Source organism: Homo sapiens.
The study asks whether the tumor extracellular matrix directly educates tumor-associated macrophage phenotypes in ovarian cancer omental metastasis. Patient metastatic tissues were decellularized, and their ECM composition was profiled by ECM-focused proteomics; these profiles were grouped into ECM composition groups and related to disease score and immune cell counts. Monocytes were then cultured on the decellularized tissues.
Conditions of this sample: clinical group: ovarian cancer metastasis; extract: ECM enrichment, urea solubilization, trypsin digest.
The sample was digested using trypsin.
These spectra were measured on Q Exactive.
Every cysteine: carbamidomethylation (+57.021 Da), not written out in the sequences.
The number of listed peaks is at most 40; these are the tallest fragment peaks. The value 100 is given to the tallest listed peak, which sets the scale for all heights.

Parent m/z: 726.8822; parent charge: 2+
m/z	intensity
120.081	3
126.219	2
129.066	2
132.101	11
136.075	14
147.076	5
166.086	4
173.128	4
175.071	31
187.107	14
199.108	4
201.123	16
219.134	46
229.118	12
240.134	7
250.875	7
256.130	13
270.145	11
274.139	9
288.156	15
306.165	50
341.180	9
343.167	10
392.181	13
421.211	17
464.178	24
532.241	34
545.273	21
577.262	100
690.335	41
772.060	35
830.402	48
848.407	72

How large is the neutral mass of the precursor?
Computed: 1451.750 Da. Method: (m/z − 1.00728) × 2.

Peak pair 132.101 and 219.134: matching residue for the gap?
The residue matching the gap of 87.033 is serine (S), residue mass 87.032.

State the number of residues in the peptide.
Residue count: 14.

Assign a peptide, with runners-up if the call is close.
IDYANLTGISVSSL
Chance of being right: 99%

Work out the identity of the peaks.
132.101 y1, 136.075 immonium Y, 147.076 int(SS-CO), 175.071 int(SS), 187.107 int(SV), 201.123 a2, 219.134 y2, 229.118 b2, 256.130 int(SVS-H2O), 274.139 int(SVS), 288.156 y3-H2O, 306.165 y3, 392.181 b3, 464.178 int(DYAN), 577.262 b5, 690.335 b6, 830.402 b8-H2O, 848.407 b8

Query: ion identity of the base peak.
The peak at m/z 577.262 belongs to b5, i.e. the first 5 residues (IDYAN), charge 1+.